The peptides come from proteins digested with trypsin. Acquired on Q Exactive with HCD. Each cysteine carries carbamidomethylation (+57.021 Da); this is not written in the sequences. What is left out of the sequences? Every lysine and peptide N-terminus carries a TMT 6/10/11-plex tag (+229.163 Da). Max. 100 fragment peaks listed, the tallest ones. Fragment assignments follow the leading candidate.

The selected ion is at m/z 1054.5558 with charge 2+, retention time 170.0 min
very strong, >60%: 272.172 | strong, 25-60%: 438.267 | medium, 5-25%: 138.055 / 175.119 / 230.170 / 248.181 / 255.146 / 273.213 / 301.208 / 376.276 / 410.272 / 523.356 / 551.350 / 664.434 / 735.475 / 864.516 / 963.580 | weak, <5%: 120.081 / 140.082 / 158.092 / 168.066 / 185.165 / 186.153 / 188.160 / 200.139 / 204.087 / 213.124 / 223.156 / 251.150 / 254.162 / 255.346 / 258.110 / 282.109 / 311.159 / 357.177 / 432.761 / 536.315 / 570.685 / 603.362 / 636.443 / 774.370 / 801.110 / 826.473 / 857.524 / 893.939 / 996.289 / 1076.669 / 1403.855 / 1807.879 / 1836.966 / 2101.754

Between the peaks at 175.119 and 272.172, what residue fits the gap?
Spacing 97.053 -> proline (P), residue mass 97.053.

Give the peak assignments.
{"y1+": 175.119, "y2+": 272.172, "b1+": 301.208, "b2+": 438.267, "b3+": 551.350, "b4+": 664.434, "b5+": 735.475, "b6+": 864.516, "b7+": 963.580, "b8+": 1076.669, "b9++": 603.362, "y1-NH3+": 158.092, "y2-H2O+": 254.162, "y2-NH3+": 255.146, "a1+": 273.213, "a2+": 410.272, "a3+": 523.356, "a4+": 636.443, "int(HL-CO)": 223.156, "int(HL)": 251.150, "int(IEN)": 357.177, "tag ion": 230.170}

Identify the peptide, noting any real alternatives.
AHLLAEVIENLECDPR
Probability correct: 0.99

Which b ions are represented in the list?
b1, b2, b3, b4, b5, b6, b7, b8 and b9.

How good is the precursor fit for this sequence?
Theoretical m/z 1054.5540; mass error +1.7 ppm.

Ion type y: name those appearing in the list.
y1 and y2.

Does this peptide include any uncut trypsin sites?
No, none.